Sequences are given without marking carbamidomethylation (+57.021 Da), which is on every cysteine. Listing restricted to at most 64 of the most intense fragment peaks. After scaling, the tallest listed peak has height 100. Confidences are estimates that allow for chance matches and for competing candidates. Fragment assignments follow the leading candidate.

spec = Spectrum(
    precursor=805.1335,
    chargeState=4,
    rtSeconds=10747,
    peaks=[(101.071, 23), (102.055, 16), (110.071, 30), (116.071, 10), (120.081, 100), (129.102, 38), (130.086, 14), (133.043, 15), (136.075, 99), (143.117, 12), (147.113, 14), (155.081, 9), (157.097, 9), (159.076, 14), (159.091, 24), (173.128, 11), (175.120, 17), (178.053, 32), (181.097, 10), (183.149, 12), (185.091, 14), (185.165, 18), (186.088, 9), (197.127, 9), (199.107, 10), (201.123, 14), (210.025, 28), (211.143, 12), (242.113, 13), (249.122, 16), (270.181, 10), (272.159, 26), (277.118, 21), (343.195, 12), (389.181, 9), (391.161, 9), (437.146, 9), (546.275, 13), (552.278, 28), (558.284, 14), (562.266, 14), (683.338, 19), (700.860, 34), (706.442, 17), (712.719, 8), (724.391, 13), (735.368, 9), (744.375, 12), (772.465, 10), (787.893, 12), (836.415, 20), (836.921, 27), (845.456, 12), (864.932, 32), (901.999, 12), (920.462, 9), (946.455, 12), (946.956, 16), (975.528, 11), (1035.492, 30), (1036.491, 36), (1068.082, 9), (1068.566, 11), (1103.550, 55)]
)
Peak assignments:
175.12	y1
546.28	y4
683.34	y5
1103.55	y9
552.28	y9^2
700.86	y12^2
744.38	y13^2
787.89	y14^2
836.42	y15^2
864.93	y16^2
946.46	y17^2
159.08	b2
272.16	b3
343.20	b4
735.37	y13-18^2
155.08	internal-GP
157.10	internal-PS-28
173.13	internal-LS-28
181.10	internal-PT-18
185.09	internal-PS
186.09	internal-QG
197.13	internal-VP
199.11	internal-PT
201.12	internal-LS
242.11	internal-GPS
249.12	internal-FE-28
277.12	internal-FE
437.15	internal-CFE
101.07	immonium Q
102.06	immonium E
110.07	immonium H
120.08	immonium F
133.04	immonium C(cam)
136.08	immonium Y
159.09	immonium W
836.92	y15^2 13C
946.96	y17^2 13C
Proposed sequence: SALAFELSACFEYGPSSPTVPSHVHWQGR (fairly high)
PTMs: only the fixed ones
Elemental formula: C145H209N39O43S
Monoisotopic mass: 3216.5087 Da
Explained intensity: 66%
Cleavages seen: 13 of 28
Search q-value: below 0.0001
From protein: UPF0598 protein C8orf82 homolog (Q8VE95)
Species: Mus musculus
Residues the ladder does not order: S1-A2, F5-E12, P18-V20, P21-V24, W26-G28

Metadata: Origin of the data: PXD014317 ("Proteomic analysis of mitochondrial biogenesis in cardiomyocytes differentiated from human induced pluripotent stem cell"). The study covers Homo sapiens and Mus musculus. Sample details: material: heart; time: adult (90 days); extract: mitochondria-enriched protein extract. Digestion was done with trypsin. What were the spectra measured on? Q Exactive.